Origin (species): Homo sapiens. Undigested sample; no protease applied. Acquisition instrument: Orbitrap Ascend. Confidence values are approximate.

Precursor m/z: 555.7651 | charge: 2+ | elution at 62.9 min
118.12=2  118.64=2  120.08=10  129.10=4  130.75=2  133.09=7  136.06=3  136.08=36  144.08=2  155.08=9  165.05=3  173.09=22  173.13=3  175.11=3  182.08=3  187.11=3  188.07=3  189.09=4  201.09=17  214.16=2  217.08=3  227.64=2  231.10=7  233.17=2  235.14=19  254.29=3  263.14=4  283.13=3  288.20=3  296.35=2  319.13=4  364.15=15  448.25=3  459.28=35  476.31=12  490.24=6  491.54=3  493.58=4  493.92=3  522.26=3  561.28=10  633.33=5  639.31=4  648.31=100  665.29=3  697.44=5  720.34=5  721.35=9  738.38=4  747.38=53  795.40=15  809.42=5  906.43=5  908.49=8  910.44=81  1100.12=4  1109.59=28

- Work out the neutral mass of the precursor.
  1109.516 Da = 2 × (m/z − 1.00728).

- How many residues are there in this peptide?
  9 amino acid residues.

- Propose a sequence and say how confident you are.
  AEYVSAREW
Match confidence: very strong

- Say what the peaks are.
  y3+ = 490.24, y4+ = 561.28, y5+ = 648.31, y6+ = 747.38, y7+ = 910.44, b2+ = 201.09, b3+ = 364.15, b8+ = 906.43, a2+ = 173.09, int(VS) = 187.11, int(YV-CO) = 235.14, int(YV) = 263.14, imm(Y) = 136.08